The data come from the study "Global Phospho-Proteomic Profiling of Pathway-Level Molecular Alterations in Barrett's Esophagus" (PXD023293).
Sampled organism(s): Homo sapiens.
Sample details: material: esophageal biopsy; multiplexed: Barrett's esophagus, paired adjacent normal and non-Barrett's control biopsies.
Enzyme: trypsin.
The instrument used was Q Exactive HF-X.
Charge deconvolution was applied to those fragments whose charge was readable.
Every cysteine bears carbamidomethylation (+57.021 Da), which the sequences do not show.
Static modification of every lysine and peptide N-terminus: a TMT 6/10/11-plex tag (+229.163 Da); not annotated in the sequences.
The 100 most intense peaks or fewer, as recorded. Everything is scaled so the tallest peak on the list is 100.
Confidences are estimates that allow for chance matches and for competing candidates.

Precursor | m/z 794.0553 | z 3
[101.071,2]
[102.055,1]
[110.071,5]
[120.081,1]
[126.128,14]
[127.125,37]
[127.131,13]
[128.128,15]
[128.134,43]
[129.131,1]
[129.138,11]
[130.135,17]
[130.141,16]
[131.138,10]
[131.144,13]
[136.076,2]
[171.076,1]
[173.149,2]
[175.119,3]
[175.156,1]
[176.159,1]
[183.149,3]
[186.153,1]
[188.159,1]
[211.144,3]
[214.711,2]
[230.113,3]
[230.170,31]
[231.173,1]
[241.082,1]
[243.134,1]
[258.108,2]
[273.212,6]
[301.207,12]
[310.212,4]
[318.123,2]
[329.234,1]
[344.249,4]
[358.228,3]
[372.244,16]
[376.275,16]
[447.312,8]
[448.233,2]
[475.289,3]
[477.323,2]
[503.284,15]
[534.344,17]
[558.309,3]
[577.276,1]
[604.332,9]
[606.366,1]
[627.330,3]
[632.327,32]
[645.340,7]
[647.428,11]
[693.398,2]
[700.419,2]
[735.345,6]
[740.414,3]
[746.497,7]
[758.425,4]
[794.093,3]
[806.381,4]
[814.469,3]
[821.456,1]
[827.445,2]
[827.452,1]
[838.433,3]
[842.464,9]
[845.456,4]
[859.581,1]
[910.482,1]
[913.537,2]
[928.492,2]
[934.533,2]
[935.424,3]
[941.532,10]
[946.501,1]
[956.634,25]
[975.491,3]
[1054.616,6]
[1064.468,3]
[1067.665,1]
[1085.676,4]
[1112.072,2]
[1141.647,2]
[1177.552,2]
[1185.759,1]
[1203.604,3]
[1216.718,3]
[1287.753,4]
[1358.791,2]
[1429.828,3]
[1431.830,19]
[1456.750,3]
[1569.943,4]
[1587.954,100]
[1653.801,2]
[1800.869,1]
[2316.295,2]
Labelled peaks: 175.119 y(1), 448.233 y(3), 577.276 y(4), 735.345 y(6), 806.381 y(7), 935.424 y(8), 1064.468 y(9), 1177.552 y(10), 558.309 b(4), 645.340 b(5), 758.425 b(6), 845.456 b(7), 946.501 b(8), 1203.604 b(10), 318.123 y(2)-NH3, 627.330 b(5)-H2O, 740.414 b(6)-H2O, 827.445 b(7)-H2O, 928.492 b(8)-H2O, 101.071 immonium Q, 102.055 immonium E, 230.170 intact tag, 126.128 reporter, 127.125 reporter, 127.131 reporter, 128.128 reporter, 128.134 reporter, 129.131 reporter, 129.138 reporter, 130.135 reporter, 130.141 reporter, 131.138 reporter, 131.144 reporter, 231.173 intact tag isotope
Peptide candidates:
1. EAGASLSTQELEEAGTELCR | 0.90
PTMs: only the fixed ones | Monoisotopic mass: 2379.1427 Da | Mass error: +0.6 ppm | Bonds covered: 13 of 19 | From protein: 60 kDa lysophospholipase (ASPG, Q86U10) | Taxon: Homo sapiens | Neutral mass: 2379.144 Da | Residues whose order the peaks leave open: E1-A4, Q9-E10, G15-T16, L18-C19